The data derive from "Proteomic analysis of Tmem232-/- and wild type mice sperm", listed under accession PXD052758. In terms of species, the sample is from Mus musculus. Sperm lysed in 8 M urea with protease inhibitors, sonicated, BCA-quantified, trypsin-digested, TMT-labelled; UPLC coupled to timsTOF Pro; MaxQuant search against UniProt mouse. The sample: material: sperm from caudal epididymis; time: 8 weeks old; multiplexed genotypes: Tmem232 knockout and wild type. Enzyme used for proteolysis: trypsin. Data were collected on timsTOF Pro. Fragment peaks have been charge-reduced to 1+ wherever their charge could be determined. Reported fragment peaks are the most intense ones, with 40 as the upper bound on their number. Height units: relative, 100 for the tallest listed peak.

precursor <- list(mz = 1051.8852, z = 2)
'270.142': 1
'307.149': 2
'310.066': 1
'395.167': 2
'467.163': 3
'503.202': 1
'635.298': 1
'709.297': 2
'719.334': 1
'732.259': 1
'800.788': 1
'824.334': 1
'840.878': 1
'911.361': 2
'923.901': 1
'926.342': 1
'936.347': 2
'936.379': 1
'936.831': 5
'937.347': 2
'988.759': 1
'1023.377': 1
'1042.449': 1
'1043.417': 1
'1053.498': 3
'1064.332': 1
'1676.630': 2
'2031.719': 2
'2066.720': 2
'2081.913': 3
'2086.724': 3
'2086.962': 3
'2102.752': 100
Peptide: AC[Carbamidomethyl]N[Deamidated]GVNDC[Carbamidomethyl]GDQSDELC[Carbamidomethyl]C[Carbamidomethyl]K
Est. probability: 85%
Chemical formula: C77H123N25O36S4 | Theoretical neutral mass: 2101.7445 Da | Cleavages seen: 9 of 17 | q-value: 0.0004 | Organism: Mus musculus | Measured neutral mass: 2101.756 Da | Order taken from the database: N3-V5, N6-D7, C8-D10, E14-C16, C17-K18
Peak identities:
307.149: y2
503.202: b5
709.297: y5
732.259: b7
800.788: y13^2
824.334: y6
911.361: y7
936.347: y16^2
1064.332: b10
2031.719: y17
2102.752: parent